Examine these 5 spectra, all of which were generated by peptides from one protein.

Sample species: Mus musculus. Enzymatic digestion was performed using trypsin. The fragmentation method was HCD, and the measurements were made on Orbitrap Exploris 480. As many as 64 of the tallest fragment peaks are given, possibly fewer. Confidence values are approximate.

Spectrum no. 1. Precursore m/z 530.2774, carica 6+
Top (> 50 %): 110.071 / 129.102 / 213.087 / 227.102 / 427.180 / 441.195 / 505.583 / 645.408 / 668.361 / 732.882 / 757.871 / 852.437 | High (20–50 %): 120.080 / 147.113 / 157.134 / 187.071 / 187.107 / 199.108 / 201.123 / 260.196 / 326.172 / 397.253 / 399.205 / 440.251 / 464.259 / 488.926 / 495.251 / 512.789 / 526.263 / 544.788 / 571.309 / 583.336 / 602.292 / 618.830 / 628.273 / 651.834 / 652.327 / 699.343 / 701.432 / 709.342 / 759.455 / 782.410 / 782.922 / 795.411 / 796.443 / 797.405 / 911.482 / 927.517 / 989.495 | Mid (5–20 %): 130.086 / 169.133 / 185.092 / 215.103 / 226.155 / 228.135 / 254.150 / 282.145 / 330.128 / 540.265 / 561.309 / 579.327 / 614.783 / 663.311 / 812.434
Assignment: VPEVDIKDPKVDIDVPDVDVHGPDWHLK
Conf.: firm
Peak identities: 110.07 imm. H, 129.10 y1-H2O, 130.09 y1-NH3, 147.11 y1, 169.13 a2, 260.20 y2, 326.17 b3, 330.13 int DVD, 397.25 y3, 427.18 int DVPD, 440.25 int DPKV, 441.20 int PEVD, 495.25 y8²⁺, 505.58 y13³⁺, 540.27 b5, 544.79 y9²⁺, 561.31 b10²⁺, 583.34 y4, 602.29 y10²⁺, 651.83 y11²⁺, 663.31 int PDVDVH, 668.36 b12²⁺, 709.34 y12²⁺, 757.87 y13²⁺, 782.41 b14²⁺, 795.41 y6, 852.44 y7, 989.50 y8

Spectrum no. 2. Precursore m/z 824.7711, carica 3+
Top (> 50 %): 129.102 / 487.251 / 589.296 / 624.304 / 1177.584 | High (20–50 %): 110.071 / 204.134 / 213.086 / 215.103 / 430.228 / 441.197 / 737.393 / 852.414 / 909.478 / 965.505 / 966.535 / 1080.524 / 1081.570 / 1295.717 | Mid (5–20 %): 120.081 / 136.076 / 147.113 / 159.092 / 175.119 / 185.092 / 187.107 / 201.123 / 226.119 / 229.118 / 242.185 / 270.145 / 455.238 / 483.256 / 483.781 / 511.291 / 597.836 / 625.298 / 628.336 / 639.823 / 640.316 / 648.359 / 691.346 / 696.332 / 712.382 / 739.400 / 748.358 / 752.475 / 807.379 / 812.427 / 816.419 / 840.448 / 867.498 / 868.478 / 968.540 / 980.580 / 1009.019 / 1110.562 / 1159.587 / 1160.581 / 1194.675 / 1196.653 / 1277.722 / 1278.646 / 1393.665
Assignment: VDIKGPKLDIDTPDIDIHGPEGK
Conf.: firm
Peak identities: 110.07 imm. H, 129.10 y1-H2O, 147.11 y1, 185.09 int PD-CO, 187.11 a2, 201.12 int DI-CO, 204.13 y2, 213.09 int PD, 215.10 b2, 229.12 int DI, 242.19 int IK, 430.23 y4, 441.20 int PDID, 483.26 y9²⁺, 483.78 b9²⁺, 487.25 y5, 589.30 y11²⁺, 597.84 b11²⁺, 624.30 y6, 639.82 y12²⁺, 648.36 b12²⁺, 737.39 y7, 852.41 y8, 965.51 y9, 1009.02 y19²⁺, 1080.52 y10, 1159.59 y11-H2O, 1160.58 y11-H2O+i, 1177.58 y11, 1194.68 b11, 1277.72 b12-H2O, 1278.65 y12, 1295.72 b12, 1393.67 y13

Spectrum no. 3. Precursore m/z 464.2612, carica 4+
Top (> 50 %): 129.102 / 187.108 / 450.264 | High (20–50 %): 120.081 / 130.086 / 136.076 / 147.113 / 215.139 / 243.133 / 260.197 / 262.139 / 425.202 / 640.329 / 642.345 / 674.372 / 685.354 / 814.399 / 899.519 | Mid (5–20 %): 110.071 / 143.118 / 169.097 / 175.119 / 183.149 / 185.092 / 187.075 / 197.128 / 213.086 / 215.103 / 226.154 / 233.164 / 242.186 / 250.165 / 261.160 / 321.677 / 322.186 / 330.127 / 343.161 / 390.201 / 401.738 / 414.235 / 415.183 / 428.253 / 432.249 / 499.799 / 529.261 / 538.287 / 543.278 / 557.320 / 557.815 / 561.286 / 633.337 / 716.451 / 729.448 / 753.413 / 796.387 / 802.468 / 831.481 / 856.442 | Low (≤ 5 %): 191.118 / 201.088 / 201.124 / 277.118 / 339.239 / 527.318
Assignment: IKGEVDVDVPKLEGDLK
Conf.: firm
Peak identities: 129.10 y1-H2O, 130.09 y1-NH3, 147.11 y1, 242.19 b2, 260.20 y2, 321.68 b6²⁺, 339.24 int PKL, 401.74 y7²⁺, 414.24 y4-H2O, 415.18 int LEGD, 428.25 b4, 432.25 y4, 450.26 y8²⁺, 499.80 y9²⁺, 527.32 b5, 538.29 y15³⁺, 543.28 y5-H2O, 561.29 y5, 640.33 int PKLEGD, 642.35 b6, 674.37 y6, 802.47 y7, 856.44 b8, 899.52 y8

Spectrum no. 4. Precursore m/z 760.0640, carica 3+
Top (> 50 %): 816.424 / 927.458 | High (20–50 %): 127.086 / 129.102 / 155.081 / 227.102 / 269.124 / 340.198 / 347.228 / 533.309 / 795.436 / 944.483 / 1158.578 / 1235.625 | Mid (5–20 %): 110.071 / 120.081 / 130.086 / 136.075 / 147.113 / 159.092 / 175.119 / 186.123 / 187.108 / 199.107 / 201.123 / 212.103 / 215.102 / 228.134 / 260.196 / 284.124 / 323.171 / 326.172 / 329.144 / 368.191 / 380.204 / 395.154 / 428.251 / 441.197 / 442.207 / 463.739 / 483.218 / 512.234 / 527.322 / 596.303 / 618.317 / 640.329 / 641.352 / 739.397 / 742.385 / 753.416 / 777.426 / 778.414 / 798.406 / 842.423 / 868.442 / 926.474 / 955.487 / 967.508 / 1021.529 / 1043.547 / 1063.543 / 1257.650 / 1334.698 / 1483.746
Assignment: GPNVDIKAPEVDVQGPEWSLK
Conf.: firm
Peak identities: 127.09 a2, 129.10 y1-H2O, 130.09 y1-NH3, 147.11 y1, 155.08 b2, 159.09 imm. W, 187.11 int VD-CO, 199.11 int PE-CO, 201.12 int SL, 212.10 int PN, 215.10 int VD, 227.10 int PE, 228.13 int VQ, 260.20 y2, 269.12 b3, 284.12 int GPE, 326.17 int PEV, 329.14 int NVD, 340.20 a4, 347.23 y3, 368.19 b4, 380.20 y6²⁺, 428.25 int DIKA, 441.20 int PEVD, 463.74 y8-H2O²⁺, 483.22 b5, 533.31 y4, 596.30 b6, 618.32 b12²⁺, 777.43 b8-H2O, 778.41 b8-NH3, 795.44 b8, 798.41 y7-H2O, 816.42 y7, 926.47 y8-H2O, 927.46 y8-NH3, 944.48 y8, 1021.53 b10, 1043.55 y9, 1158.58 y10, 1235.63 b12, 1257.65 y11, 1334.70 b13, 1483.75 y13

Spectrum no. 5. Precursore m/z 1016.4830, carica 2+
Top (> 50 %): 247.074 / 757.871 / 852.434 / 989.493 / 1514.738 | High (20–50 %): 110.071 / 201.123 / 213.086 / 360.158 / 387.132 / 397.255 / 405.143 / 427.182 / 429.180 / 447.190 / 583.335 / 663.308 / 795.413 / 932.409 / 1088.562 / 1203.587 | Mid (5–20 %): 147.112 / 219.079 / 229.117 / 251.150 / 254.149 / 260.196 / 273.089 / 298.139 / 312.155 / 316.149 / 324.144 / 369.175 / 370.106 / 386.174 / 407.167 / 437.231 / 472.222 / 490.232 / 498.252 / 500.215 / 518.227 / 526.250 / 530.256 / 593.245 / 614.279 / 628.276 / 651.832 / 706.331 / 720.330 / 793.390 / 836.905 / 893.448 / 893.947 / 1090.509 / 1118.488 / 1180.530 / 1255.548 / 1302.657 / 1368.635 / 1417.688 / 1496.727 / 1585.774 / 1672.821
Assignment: MDISAPDVDVHGPDWHLK
Conf.: firm
Peak identities: 110.07 imm. H, 147.11 y1, 201.12 int IS, 213.09 int PD, 219.08 a2, 229.12 int DI, 247.07 b2, 251.15 int HL, 260.20 y2, 298.14 int DIS-H2O, 312.16 int PDV, 316.15 int DIS, 324.14 int WH, 360.16 b3, 397.26 y3, 407.17 int HGPD, 427.18 int PDVD, 429.18 b4-H2O, 437.23 int WHL, 447.19 b4, 490.23 a5, 500.22 b5-H2O, 518.23 b5, 526.25 int PDVDV, 583.34 y4, 651.83 y11²⁺, 663.31 int PDVDVH, 757.87 y13²⁺, 793.39 y14²⁺, 795.41 y6, 836.91 y15²⁺, 852.43 y7, 893.45 y16²⁺, 893.95 y16²⁺+i, 989.49 y8, 1088.56 y9, 1180.53 b11, 1203.59 y10, 1302.66 y11, 1417.69 y12, 1496.73 y13-H2O, 1514.74 y13, 1585.77 y14

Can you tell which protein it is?
AHNAK nucleoprotein (Ahnak, E9Q616).